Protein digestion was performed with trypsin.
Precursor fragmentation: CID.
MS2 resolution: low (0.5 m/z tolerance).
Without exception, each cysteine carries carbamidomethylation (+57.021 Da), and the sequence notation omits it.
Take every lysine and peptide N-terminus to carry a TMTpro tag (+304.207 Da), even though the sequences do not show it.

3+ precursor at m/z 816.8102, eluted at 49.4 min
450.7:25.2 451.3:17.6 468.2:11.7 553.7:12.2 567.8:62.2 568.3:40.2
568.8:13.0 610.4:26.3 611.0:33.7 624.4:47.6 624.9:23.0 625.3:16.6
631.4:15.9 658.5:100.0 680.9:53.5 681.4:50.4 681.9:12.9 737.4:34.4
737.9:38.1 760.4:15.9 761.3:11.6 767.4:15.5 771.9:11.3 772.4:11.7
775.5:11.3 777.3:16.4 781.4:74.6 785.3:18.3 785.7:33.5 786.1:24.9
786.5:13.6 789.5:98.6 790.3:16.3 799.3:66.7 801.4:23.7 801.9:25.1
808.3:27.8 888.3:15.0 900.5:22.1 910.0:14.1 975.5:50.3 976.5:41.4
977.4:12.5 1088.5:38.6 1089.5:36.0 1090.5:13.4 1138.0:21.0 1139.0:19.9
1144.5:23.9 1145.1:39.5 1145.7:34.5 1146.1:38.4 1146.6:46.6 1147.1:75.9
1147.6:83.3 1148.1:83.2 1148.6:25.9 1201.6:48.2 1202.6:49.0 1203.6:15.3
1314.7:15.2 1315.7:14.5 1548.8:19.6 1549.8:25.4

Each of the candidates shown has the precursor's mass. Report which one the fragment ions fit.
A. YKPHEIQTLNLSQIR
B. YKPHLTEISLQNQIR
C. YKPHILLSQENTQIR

Option C: YKPHILLSQENTQIR.

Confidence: 0.99
Explained peaks:
* 631.4 = y5
* 760.4 = y6
* 888.3 = y7
* 975.5 = y8
* 1088.5 = y9
* 1201.6 = y10
* 1314.7 = y11
* 1548.8 = y13
* 468.2 = b1
* 900.5 = b2
* 450.7 = b2^2
* 567.8 = b4^2
* 624.4 = b5^2
* 680.9 = b6^2
* 737.9 = b7^2
* 781.4 = b8^2
* 910.0 = b10^2
* 1138.0 = b14^2
* 771.9 = b8-H2O^2
* 1315.7 = y11 iso1